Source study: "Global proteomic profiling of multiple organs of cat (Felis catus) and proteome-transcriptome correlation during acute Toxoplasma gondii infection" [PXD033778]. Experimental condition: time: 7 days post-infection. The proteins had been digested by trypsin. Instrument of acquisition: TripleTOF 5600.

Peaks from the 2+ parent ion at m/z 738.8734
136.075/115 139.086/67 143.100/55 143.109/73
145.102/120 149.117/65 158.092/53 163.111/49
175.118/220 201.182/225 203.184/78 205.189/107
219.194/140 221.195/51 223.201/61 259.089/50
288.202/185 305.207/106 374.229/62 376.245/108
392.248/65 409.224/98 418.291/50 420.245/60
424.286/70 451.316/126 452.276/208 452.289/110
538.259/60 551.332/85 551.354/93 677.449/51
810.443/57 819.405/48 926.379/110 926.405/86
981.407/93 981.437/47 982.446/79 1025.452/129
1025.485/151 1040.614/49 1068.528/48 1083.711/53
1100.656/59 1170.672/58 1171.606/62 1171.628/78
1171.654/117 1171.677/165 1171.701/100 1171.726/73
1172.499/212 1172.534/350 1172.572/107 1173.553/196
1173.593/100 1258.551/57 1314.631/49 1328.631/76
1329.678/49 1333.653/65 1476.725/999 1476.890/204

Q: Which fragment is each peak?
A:
mz,ion
175.12,y1+
452.28,b1+
1025.49,y8+
409.22,y3+
551.35,b2+
926.41,y7+
424.29,a1+
538.26,y4+
810.44,b4+
158.09,y1-NH3+
1068.53,b6+

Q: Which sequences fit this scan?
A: (+304.21)-FVMQEEFSR
Chance of being right: 99%